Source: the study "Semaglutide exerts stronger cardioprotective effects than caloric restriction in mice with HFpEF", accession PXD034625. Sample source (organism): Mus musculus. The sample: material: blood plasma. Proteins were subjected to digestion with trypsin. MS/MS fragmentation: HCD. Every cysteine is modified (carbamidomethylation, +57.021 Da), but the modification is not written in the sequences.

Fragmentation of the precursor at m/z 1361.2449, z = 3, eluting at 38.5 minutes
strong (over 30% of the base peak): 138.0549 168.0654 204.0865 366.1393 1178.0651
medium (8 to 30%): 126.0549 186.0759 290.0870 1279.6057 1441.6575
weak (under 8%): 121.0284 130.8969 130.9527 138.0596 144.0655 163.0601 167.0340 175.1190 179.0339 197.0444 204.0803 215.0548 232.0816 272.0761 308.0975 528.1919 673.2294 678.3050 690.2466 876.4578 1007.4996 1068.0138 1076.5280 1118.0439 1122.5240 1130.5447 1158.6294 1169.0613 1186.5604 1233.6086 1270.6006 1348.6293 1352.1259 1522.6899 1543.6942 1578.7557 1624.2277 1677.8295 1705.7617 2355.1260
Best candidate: YKGTAGNALMDGASQLVGEN[Glycan:HexNAc4Hex5NeuGc1]R
Confidence: 0.90
Elemental formula: C162H265N33O86S | Share of listed intensity explained: 88% | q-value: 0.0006 | Protein match: Fibrinogen beta chain (Fgb, Q8K0E8) | Position in protein: 365-385
Marked peaks:
- ox HexNAc, 204.0865
- ox HexNAc fragment, 138.0549
- ox HexHexNAc, 366.1393
- ox HexNAc-2H2O, 168.0654
- Y1++, 1178.0651
- ox NeuGc-H2O, 290.0870
- ox HexNAc-H2O, 186.0759
- Y2++, 1279.6057
- Y4++, 1441.6575
- ox NeuGc, 308.0975
- Y0++, 1076.5280
- b11, 1122.5240
- ox Hex2HexNAc, 528.1919
- ox HexNAc fragment, 144.0655
- Y1, 2355.1260
- Y5++, 1522.6899
- b9, 876.4578
- y1, 175.1190
- b17, 1677.8295
- b10, 1007.4996
- b16, 1578.7557